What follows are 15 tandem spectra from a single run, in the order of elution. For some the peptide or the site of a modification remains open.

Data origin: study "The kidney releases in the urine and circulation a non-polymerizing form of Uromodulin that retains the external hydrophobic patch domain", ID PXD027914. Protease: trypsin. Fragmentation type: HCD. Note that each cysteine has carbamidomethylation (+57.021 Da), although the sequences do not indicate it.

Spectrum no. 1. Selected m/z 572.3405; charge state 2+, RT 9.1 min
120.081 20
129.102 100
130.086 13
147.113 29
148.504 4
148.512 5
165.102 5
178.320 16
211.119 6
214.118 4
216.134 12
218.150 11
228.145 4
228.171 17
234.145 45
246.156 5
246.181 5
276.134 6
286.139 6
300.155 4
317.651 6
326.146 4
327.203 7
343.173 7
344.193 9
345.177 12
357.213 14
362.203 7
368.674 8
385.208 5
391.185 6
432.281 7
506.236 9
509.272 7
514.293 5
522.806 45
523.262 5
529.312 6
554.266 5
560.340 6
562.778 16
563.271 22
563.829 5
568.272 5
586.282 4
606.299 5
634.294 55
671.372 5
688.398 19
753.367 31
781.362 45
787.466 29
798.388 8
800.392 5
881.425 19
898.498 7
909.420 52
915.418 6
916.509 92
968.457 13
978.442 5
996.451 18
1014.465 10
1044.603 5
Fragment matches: y1+ +K (147.113) | y2+ +A (218.150) | y4+ +TI (432.281) | y5+ +Q (560.340) | y6+ +Q (688.398) | y7+ +V (787.466) | y8+ +E (916.509) | y9+ +K (1044.603) | y9++ (522.806) | b2+ +VK (228.171) | b3+ +E (357.213) | y1-H2O+ (129.102) | y1-NH3+ (130.086) | y6-NH3+ (671.372) | y8-H2O+ (898.498) | y9-NH3++ (514.293) | precursor-NH3++ (563.829)
Peptide call: VKEVQQTIAK (99%)
Modifications: none
Chemical formula: C50H90N14O16
Mass error: +0.5 ppm
Probably co-isolated: ARDYQFQSK (2+, m/z 571.78): b2+ (228.145) | y2+ (234.145) | b3+ (343.173) | y3+ (362.203) | b4+ (506.236) | y4+ (509.272) | b5+ (634.294) | b6+ (781.362) | y6+ (800.392) | b7+ (909.420) | y7+ (915.418) | b8+ (996.451)

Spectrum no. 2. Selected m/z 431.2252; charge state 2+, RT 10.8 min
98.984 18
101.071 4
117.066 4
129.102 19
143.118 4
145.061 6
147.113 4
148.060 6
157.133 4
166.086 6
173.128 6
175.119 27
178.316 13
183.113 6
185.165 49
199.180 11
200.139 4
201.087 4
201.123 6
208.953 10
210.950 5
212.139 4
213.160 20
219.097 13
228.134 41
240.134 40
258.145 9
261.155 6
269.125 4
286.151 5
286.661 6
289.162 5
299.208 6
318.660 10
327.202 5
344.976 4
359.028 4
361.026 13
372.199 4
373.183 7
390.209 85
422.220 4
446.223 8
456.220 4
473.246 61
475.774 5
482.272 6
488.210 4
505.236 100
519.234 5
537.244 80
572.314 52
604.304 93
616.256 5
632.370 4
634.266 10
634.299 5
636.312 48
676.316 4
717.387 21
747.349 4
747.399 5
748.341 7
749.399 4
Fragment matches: y1+ +R (175.119) | y3+ +SQ (390.209) | y4+ +D (505.236) | y5+ +V (604.304) | y6+ +L (717.387) | b2+ +GS (145.061) | b3+ +L (258.145) | y2-NH3+ (286.151) | y3-H2O+ (372.199) | y3-NH3+ (373.183) | y4-NH3+ (488.210) | b3-H2O+ (240.134) | a2+ (117.066) | precursor-H2O++ (422.220) | Q immonium (101.071)
Peptide call: GSLVDSQR (99%)
Modifications: none
Chemical formula: C34H60N12O14
Mass error: +0.8 ppm

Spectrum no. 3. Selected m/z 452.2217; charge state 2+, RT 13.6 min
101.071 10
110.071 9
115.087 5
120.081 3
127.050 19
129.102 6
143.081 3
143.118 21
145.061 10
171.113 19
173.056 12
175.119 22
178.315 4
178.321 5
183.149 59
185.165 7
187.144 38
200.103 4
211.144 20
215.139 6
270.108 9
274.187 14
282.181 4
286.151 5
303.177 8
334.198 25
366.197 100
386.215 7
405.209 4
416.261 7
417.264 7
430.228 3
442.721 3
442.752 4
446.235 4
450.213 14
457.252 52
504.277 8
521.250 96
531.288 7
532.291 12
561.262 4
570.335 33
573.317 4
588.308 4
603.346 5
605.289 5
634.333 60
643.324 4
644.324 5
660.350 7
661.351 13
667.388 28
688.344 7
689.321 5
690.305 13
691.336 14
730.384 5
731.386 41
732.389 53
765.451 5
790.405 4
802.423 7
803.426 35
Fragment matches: y1+ +R (175.119) | y2+ +Q (303.177) | y3+ +M[Oxidation] (450.213) | y4+ +A (521.250) | y5+ +L (634.333) | y6+ +P (731.386) | y6++ (366.197) | b2+ +GD (173.056) | b3+ +P (270.108) | y2-NH3+ (286.151) | y3-CH4SO+ (386.215) | y4-CH4SO+ (457.252) | y5-CH4SO+ (570.335) | y6-CH4SO+ (667.388) | y6-CH4SO++ (334.198) | a2+ (145.061) | int. PLA (282.181) | Q immonium (101.071)
Peptide call: GDPLAM[Oxidation]QR (99%)
Modifications: oxidation on M6
Chemical formula: C36H62N12O13S
Mass error: +0.9 ppm

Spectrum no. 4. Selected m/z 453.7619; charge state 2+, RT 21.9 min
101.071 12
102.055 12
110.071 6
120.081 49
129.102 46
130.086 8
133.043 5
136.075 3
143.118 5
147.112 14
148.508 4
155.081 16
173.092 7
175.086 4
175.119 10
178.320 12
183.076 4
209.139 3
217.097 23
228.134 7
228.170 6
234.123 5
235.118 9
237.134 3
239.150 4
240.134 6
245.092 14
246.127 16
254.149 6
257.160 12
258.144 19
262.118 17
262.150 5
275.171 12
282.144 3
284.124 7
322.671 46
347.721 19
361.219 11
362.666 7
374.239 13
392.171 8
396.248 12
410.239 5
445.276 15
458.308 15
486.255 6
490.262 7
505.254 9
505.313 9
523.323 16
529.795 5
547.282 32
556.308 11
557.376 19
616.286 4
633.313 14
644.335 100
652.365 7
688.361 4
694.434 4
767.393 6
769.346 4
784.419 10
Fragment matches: y1+ +R (175.119) | y4+ +LAV (458.308) | y5+ +V (557.376) | y6+ +H (694.434) | y6++ (347.721) | y7++ +P (396.248) | y2-NH3+ (257.160) | H immonium (110.071)
Peptide call: DPHVLAVR (90%)
Modifications: none
Chemical formula: C40H67N13O11
Mass error: +1.0 ppm
Probably co-isolated: FNPGEVSR (2+, m/z 453.23): b2+ (262.118) | y2+ (262.150) | y3+ (361.219) | y4+ (490.262) | y5+ (547.282) | y6+ (644.335)

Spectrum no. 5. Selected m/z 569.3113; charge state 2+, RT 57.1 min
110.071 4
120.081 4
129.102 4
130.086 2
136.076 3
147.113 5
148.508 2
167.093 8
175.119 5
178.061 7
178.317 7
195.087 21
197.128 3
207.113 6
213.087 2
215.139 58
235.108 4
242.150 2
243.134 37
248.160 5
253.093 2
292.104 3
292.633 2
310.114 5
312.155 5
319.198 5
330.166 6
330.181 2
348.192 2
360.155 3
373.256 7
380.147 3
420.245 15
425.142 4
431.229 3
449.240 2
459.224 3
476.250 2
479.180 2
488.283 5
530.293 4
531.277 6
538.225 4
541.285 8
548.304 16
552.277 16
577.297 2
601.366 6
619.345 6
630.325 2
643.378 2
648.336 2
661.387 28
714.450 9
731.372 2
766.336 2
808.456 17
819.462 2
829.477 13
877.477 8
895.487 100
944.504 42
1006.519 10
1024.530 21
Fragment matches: y1+ +K (147.113) | y2+ +T (248.160) | y3+ +A (319.198) | y4+ +T (420.245) | y5+ +Q (548.304) | y6+ +L (661.387) | y7+ +F (808.456) | y8+ +S (895.487) | y9+ +E (1024.530) | b2+ +LE (243.134) | b3+ +S (330.166) | y1-H2O+ (129.102) | y1-NH3+ (130.086) | y5-H2O+ (530.293) | y5-NH3+ (531.277) | y6-H2O+ (643.378) | y8-H2O+ (877.477) | y9-H2O+ (1006.519) | b3-H2O+ (312.155) | b4-H2O+ (459.224) | a2+ (215.139) | int. SF-CO (207.113) | int. SF (235.108) | int. LQ (242.150) | int. SFL-H2O (330.181) | int. SFL (348.192) | int. SFLQ (476.250) | F immonium (120.081)
Peptide call: LESFLQTATK (75%); LESFIQTATK (25%)

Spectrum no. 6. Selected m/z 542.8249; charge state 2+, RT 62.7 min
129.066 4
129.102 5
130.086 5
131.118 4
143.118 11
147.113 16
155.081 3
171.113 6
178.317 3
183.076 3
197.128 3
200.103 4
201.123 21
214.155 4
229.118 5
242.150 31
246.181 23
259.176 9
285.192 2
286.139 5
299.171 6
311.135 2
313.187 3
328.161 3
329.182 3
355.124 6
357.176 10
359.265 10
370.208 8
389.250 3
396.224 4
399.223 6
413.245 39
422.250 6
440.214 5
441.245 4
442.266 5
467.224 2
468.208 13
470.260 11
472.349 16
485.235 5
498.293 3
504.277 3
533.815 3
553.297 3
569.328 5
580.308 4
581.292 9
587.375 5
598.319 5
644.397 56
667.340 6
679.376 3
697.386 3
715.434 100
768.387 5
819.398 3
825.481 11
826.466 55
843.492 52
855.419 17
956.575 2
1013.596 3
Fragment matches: y1+ +K (147.113) | y2+ +V (246.181) | y3+ +I (359.265) | y4+ +L (472.349) | y5+ +D (587.375) | y6+ +G (644.397) | y7+ +A (715.434) | y8+ +Q (843.492) | y8++ (422.250) | y9+ +I (956.575) | y10+ +G (1013.596) | b2+ +AG (129.066) | b3+ +I (242.150) | b4+ +Q (370.208) | b5+ +A (441.245) | y1-H2O+ (129.102) | y1-NH3+ (130.086) | y8-H2O+ (825.481) | y8-NH3+ (826.466) | y8-H2O++ (413.245) | y10-H2O++ (498.293) | a3+ (214.155) | precursor-H2O++ (533.815) | int. GI-CO (143.118) | int. GI (171.113) | int. QA (200.103) | int. DL-CO (201.123) | int. DL (229.118) | int. GDL (286.139) | int. GIQ (299.171) | int. IQA (313.187) | int. AGDL (357.176) | int. GDLI (399.223)
Peptide call: AGIQAGDLIVK (99%)
Modifications: none
Chemical formula: C48H85N13O15
Mass error: +5.9 ppm

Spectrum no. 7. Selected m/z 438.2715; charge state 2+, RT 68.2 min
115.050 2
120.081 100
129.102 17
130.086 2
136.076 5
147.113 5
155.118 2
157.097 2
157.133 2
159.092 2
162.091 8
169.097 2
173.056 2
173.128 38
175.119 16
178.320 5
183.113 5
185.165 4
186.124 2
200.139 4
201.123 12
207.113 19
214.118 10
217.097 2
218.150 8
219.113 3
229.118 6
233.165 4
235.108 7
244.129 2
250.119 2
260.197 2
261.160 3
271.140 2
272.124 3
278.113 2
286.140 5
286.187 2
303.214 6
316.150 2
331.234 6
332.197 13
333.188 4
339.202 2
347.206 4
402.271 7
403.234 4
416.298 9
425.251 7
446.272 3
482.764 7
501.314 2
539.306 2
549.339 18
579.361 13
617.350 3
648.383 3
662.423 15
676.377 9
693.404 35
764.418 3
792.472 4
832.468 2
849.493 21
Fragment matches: y1+ +K (147.113) | y2+ +A (218.150) | y3+ +L (331.234) | y4+ +A (402.271) | y5+ +F (549.339) | y6+ +I (662.423) | b2+ +GG (115.050) | b3+ +V (214.118) | y1-H2O+ (129.102) | y1-NH3+ (130.086) | y2-H2O+ (200.139) | y2-NH3+ (201.123) | a3+ (186.124) | int. IFA (332.197) | int. FALA (403.234) | F immonium (120.081)
Peptide call: GGVIFALAK (99%)
Modifications: none
Chemical formula: C42H70N10O10
Mass error: +0.9 ppm
Probably co-isolated: FSLDGVNYIKR (3+, m/z 437.91): y1+ (175.119) | b2+ (235.108) | y2+ (303.214) | y3+ (416.298) | y4+ (579.361) | y5+ (693.404) | y6+ (792.472) | y7+ (849.493)

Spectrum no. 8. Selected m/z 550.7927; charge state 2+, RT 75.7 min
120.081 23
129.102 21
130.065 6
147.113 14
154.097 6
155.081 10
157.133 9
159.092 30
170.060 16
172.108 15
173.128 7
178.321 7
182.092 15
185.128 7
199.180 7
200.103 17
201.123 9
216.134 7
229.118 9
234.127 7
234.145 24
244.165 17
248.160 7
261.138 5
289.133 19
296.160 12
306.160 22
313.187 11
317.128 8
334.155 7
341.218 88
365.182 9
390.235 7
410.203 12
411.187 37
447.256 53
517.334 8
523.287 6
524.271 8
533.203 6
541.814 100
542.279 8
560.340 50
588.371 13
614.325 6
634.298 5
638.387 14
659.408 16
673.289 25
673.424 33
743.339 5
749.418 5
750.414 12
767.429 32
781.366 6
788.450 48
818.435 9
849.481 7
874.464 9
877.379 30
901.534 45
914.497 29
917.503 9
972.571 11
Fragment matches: y1+ +K (147.113) | y2+ +P (244.165) | y3+ +P (341.218) | y6+ +SPI (638.387) | y7+ +E (767.429) | y8+ +F (914.497) | b2+ +WF (334.155) | y1-H2O+ (129.102) | y7-H2O+ (749.418) | a2+ (306.160) | precursor-NH3++ (542.279) | F immonium (120.081) | W immonium (159.092)
Peptide call: WFESPIPPK (99%)
Modifications: none
Chemical formula: C55H77N11O13
Mass error: +0.6 ppm
Probably co-isolated: QAIDLLGGVSK (2+, m/z 550.82): b2+ (200.103) | y2+ (234.145) | b3+ (313.187) | y4+ (390.235) | y5+ (447.256) | y6+ (560.340) | y7+ (673.424) | y8+ (788.450) | y9+ (901.534) | y10+ (972.571)

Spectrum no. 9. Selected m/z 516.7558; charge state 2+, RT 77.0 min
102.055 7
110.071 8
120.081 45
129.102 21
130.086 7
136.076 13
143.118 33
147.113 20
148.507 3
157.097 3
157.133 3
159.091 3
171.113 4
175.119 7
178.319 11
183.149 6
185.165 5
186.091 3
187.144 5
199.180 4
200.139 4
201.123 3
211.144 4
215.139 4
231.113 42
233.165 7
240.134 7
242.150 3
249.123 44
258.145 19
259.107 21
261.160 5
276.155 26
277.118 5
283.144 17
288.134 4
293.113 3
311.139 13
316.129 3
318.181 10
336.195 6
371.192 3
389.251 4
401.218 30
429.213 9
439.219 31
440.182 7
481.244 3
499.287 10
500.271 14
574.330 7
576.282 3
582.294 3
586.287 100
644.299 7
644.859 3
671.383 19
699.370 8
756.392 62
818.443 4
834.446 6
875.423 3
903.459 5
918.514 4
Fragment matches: y1+ +K (147.113) | y2+ +E (276.155) | y3+ +Y (439.219) | y4+ +F (586.287) | y5+ +I (699.370) | y6+ +G (756.392) | y7+ +F (903.459) | b2+ +EF (277.118) | y1-H2O+ (129.102) | y1-NH3+ (130.086) | y2-H2O+ (258.145) | b2-H2O+ (259.107) | b3-H2O+ (316.129) | b4-H2O+ (429.213) | b5-H2O+ (576.282) | a1+ (102.055) | a2+ (249.123) | int. GI-CO (143.118) | int. GI (171.113) | int. IF-CO (233.165) | int. IF (261.160) | int. FY-CO (283.144) | int. YE (293.113) | int. FY (311.139) | int. FGI (318.181) | int. FYE (440.182) | int. GIFY (481.244) | F immonium (120.081) | Y immonium (136.076)
Peptide call: EFGIFYEK (99%)
Modifications: none
Chemical formula: C51H69N9O14
Mass error: +0.6 ppm

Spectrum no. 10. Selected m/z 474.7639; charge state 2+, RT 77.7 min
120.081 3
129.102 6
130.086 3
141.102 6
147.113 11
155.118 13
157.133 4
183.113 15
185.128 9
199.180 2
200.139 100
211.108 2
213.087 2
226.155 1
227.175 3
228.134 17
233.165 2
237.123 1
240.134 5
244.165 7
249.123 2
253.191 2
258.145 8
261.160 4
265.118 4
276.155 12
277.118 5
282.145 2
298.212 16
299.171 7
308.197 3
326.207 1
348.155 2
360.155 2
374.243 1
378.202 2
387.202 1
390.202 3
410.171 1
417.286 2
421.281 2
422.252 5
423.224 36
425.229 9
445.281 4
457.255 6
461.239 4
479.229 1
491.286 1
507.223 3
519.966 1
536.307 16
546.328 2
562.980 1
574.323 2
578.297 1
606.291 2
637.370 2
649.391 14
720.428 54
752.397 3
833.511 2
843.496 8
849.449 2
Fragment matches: y1+ +K (147.113) | y2+ +P (244.165) | y5+ +FFV (637.370) | y6+ +D (752.397) | y7+ +P (849.449) | y7++ (425.229) | b5+ (606.291) | y1-H2O+ (129.102) | y1-NH3+ (130.086) | y2-H2O+ (226.155) | y3-NH3+ (326.207) | a5+ (578.297) | F immonium (120.081)
Peptide call: VPDFFVPK (90%)
Modifications: none
Chemical formula: C48H69N9O11
Mass error: +1.7 ppm
Probably co-isolated: NIALIFEK (2+, m/z 474.28): b2+ (228.134) | y2+ (276.155) | b3+ (299.171) | y3+ (423.224) | y4+ (536.307) | y5+ (649.391) | y6+ (720.428) | y7+ (833.511)

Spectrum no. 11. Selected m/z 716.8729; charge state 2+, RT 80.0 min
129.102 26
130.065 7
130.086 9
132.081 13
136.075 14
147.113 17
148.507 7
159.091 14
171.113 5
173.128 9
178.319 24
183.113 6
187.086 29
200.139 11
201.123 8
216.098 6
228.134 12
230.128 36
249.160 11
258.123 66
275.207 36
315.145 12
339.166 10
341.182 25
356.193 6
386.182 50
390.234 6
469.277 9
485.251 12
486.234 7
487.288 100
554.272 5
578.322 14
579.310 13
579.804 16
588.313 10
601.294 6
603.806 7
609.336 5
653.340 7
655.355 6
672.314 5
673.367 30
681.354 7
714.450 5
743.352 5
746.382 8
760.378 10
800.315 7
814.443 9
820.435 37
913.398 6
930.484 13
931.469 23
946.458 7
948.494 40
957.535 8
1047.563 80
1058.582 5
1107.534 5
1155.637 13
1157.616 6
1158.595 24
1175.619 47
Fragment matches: y1+ +K (147.113) | y2+ +K (275.207) | y3+ +D (390.234) | y4+ +P (487.288) | y5+ +W (673.367) | y6+ +F (820.435) | y7+ +Q (948.494) | y8+ +V (1047.563) | y9+ +Q (1175.619) | y9++ (588.313) | y10++ +W (681.354) | b2+ +AW (258.123) | b3+ +Q (386.182) | b4+ +V (485.251) | b6+ +QF (760.378) | b7+ +W (946.458) | y1-H2O+ (129.102) | y1-NH3+ (130.086) | y4-H2O+ (469.277) | y5-H2O+ (655.355) | y7-H2O+ (930.484) | y7-NH3+ (931.469) | y9-H2O+ (1157.616) | y9-NH3+ (1158.595) | y9-H2O++ (579.310) | y9-NH3++ (579.804) | b6-NH3+ (743.352) | a2+ (230.128) | int. QV-CO (200.139) | int. QV (228.134) | int. WQ (315.145) | int. PDK (341.182) | int. QVQ (356.193) | W immonium (159.091)
Peptide call: AWQVQFWPDKK (99%)
Modifications: none
Chemical formula: C70H97N17O16
Mass error: +0.9 ppm

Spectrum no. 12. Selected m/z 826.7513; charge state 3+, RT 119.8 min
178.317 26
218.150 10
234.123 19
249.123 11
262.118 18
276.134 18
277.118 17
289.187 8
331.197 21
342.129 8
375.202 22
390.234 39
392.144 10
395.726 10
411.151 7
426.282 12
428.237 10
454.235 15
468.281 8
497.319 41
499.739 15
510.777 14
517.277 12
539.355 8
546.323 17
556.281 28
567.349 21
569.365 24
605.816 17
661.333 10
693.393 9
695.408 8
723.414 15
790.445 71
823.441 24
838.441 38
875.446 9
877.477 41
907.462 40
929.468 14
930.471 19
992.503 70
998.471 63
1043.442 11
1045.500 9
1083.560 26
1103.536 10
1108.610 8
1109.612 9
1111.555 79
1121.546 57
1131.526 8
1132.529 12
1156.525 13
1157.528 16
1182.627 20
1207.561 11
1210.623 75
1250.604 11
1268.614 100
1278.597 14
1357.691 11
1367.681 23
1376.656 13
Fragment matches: y2+ +AK (218.150) | y3+ +A (289.187) | y4+ +T (390.234) | y6+ +GV (546.323) | y7+ +F (693.393) | y8+ +P (790.445) | y8++ (395.726) | y9+ +S (877.477) | y10+ +D (992.503) | y11+ +E (1121.546) | y12+ +F (1268.614) | y13+ +V (1367.681) | b4+ (426.282) | b5+ +A (497.319) | b7+ +PE (723.414) | b8+ +D (838.441) | b9+ +C (998.471) | b9++ (499.739) | b10+ +L (1111.555) | b10++ (556.281) | b11+ +V (1210.623) | b11++ (605.816) | b12+ +F (1357.691) | y11-H2O+ (1103.536) | y12-H2O+ (1250.604) | a10+ (1083.560) | a11+ (1182.627) | int. FE-CO (249.123) | int. FE (277.118) | int. PED (342.129) | int. FED (392.144)
Peptide call: RLGVAPEDCLVFEDSPFGVTAAK (99%)
Modifications: only the fixed ones
Chemical formula: C110H172N28O35S
Mass error: +2.4 ppm

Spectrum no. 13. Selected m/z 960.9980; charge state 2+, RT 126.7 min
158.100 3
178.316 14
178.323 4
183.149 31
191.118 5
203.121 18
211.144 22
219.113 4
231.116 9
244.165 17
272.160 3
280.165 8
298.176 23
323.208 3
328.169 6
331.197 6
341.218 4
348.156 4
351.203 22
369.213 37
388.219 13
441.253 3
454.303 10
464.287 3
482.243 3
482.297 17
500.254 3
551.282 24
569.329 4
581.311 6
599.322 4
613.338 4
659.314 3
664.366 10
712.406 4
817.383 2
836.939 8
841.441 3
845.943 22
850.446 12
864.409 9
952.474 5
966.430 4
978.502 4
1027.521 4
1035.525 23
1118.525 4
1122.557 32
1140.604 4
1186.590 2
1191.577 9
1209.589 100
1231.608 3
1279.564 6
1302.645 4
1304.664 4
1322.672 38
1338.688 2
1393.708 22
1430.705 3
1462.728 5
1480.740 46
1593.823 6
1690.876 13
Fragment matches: y2+ +PK (244.165) | y3+ +S (331.197) | y4+ +G (388.219) | y5+ +Y (551.282) | y6+ +I (664.366) | y7+ +W (850.446) | y8+ +Q (978.502) | y9+ +G (1035.525) | y10+ +S (1122.557) | y11+ +S (1209.589) | y12+ +I (1322.672) | y13+ +A (1393.708) | y14+ +S (1480.740) | y15+ +L (1593.823) | y16+ +P (1690.876) | y16++ (845.943) | b2+ +MV (231.116) | b3+ +P (328.169) | b4+ +L (441.253) | b6+ +SA (599.322) | b7+ +I (712.406) | y11-H2O+ (1191.577) | y12-H2O+ (1304.664) | y14-H2O+ (1462.728) | y16-H2O++ (836.939) | b6-H2O+ (581.311) | a2+ (203.121) | int. PL-CO (183.149) | int. PL (211.144) | int. LSA (272.160) | int. PLS-H2O (280.165) | int. PLS (298.176) | int. PLSA (369.213) | int. PLSAI (482.297) | int. PLSAIS (569.329)
Peptide call: MVPLSAISSGQWIYGSPK (99%)
Modifications: none
Chemical formula: C88H137N21O25S
Mass error: -0.0 ppm

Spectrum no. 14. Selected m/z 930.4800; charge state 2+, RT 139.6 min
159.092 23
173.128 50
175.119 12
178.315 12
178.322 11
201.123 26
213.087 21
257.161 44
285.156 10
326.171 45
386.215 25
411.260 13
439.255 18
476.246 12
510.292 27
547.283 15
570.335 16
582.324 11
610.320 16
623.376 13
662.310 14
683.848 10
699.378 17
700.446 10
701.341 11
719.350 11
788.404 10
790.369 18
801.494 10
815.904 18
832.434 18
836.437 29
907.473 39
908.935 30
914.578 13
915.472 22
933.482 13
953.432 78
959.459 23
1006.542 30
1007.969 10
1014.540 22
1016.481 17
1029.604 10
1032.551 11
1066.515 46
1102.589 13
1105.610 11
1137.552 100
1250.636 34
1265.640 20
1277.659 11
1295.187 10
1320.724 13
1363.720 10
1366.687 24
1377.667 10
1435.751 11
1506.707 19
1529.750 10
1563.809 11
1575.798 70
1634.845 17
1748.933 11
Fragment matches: y5+ (476.246) | y6+ +A (547.283) | y7+ +D (662.310) | y8+ +Q (790.369) | y9+ +Y (953.432) | y10+ +I (1066.515) | y11+ +A (1137.552) | y12+ +I (1250.636) | y13+ +L (1363.720) | y15+ +PD (1575.798) | y15++ (788.404) | b4+ (285.156) | b7+ +PDL (610.320) | y2-NH3+ (201.123) | y16-NH3++ (836.437) | b14-H2O+ (1366.687) | a4+ (257.161) | a7+ (582.324) | int. IPD (326.171) | int. IPDL (439.255) | int. PDLIA (510.292) | int. PDLIAI (623.376)
Peptide call: GGGIPDLIAIYQDASGNAK (99%)
Modifications: none
Chemical formula: C81H130N22O28
Mass error: +1.6 ppm
Probably co-isolated: TVASNLNDILLAQDYQDLTGQVIKR (3+, m/z 930.17): y1+ (175.119) | y6+ (700.446) | y7+ (801.494) | y8+ (914.578) | y9+ (1029.604) | y11+ (1320.724) | y12+ (1435.751) | y13+ (1563.809) | y14+ (1634.845)

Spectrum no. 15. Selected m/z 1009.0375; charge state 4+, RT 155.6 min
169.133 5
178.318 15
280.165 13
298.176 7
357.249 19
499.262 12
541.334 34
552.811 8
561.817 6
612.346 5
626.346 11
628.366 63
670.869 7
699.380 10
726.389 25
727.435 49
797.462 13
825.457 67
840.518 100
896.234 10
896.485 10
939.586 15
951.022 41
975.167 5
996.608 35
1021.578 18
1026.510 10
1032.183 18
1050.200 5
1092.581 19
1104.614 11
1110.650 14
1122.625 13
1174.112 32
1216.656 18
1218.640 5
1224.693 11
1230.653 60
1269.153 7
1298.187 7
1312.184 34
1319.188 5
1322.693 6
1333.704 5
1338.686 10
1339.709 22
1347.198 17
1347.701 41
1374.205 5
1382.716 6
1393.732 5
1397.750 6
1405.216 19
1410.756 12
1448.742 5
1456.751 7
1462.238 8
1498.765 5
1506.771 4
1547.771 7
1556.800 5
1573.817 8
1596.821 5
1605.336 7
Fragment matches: y3+ +PLK (357.249) | y5+ +PS (541.334) | y6+ +S (628.366) | y7+ +V (727.435) | y8+ +I (840.518) | y9+ +V (939.586) | y10+ +G (996.608) | y11+ +N (1110.650) | y12+ +N (1224.693) | y13+ +D (1339.709) | y14+ +A (1410.756) | y15+ +Y (1573.817) | y22++ (1218.640) | y23++ +T (1269.153) | y25++ +GV (1347.198) | y26++ +A (1382.716) | y28++ +TF (1506.771) | b5+ (499.262) | b6+ +L (612.346) | b7+ +N (726.389) | b8+ +V (825.457) | b10+ +PV (1021.578) | b11+ +T (1122.625) | b11++ (561.817) | b13++ +FA (670.869) | b14+ +G (1397.750) | b14++ (699.380) | b18++ (951.022) | b21++ +PGE (1092.581) | b22++ +Y (1174.112) | b23++ +I (1230.653) | b24++ +Y (1312.184) | b25++ +A (1347.701) | b26++ +D (1405.216) | b27++ +N (1462.238) | b27+++ (975.167) | b29++ +NG (1547.771) | b29+++ (1032.183) | y13-NH3+ (1322.693) | y14-NH3+ (1393.732) | y15-NH3+ (1556.800) | y26-NH3++ (1374.205) | b11-H2O+ (1104.614) | b11-H2O++ (552.811) | b12-H2O++ (626.346) | a8+ (797.462) | int. PVT-H2O (280.165) | int. PVT (298.176)
Peptide call: RGLGDLNVPVTFAGVTFRPGEYIYADNNGVIVSPSPLK (99%)
Modifications: none
Chemical formula: C184H286N48O54
Mass error: +2.5 ppm